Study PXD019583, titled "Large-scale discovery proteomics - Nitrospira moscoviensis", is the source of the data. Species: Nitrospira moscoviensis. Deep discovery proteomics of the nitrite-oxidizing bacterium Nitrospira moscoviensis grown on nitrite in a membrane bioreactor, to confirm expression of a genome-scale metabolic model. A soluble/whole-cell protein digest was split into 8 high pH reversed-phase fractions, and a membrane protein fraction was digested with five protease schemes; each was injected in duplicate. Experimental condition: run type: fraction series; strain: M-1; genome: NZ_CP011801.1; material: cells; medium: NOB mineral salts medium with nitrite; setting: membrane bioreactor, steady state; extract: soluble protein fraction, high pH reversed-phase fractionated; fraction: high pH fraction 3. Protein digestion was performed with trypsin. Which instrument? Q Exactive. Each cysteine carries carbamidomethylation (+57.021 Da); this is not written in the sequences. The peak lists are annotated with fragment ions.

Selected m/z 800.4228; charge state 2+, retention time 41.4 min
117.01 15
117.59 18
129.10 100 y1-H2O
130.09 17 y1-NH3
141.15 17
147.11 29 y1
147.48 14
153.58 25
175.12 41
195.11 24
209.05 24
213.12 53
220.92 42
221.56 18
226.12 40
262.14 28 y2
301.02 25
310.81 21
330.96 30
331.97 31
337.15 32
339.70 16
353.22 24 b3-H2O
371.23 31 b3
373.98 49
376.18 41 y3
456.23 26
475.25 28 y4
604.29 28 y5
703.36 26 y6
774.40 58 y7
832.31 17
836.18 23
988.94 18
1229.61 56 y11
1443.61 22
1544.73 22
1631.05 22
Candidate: KIEPQMVAVEVNDK - 99%
Molecular formula: C69H118N18O23S; Explained intensity: 40%; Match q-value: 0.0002; Protein's organism: Nitrospira moscoviensis; Precursor neutral mass: 1598.831 Da